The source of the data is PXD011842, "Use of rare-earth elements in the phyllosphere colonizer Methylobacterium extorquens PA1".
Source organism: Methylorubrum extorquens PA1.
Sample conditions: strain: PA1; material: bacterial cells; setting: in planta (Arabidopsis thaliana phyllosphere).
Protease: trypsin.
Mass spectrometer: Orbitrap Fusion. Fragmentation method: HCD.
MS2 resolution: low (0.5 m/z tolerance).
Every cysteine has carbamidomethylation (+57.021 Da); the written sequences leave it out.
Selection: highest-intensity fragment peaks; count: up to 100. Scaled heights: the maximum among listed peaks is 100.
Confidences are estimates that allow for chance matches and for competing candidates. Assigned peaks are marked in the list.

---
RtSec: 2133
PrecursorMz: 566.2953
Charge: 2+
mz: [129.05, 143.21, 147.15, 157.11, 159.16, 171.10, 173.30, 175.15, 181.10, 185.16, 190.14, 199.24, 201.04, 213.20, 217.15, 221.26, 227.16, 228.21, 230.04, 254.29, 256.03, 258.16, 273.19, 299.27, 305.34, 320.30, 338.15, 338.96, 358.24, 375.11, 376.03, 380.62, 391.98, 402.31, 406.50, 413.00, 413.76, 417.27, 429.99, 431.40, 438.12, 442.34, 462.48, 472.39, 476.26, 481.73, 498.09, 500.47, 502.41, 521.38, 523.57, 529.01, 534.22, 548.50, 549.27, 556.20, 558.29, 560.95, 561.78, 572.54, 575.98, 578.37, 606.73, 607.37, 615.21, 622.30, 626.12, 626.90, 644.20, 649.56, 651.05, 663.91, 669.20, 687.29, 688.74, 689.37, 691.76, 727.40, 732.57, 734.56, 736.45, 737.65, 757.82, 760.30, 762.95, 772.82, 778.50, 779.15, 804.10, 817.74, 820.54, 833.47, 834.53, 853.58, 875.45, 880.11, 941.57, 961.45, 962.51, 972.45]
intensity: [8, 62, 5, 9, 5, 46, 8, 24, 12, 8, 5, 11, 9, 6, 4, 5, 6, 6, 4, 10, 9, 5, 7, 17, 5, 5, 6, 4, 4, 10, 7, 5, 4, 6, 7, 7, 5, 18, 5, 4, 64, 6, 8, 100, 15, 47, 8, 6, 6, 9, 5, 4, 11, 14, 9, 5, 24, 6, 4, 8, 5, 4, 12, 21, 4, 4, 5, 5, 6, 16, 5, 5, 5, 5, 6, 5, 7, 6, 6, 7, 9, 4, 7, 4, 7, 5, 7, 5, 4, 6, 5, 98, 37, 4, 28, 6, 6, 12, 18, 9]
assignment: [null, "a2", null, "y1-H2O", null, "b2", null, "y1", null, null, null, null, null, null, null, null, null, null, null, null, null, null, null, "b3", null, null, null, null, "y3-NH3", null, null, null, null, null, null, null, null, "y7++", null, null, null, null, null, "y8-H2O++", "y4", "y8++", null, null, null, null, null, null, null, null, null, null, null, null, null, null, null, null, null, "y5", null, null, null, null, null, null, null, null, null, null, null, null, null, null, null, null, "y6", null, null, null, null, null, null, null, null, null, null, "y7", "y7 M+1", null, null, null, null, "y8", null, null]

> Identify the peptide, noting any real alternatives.
AVQPEMTSIR
Estimated confidence: confident, 99%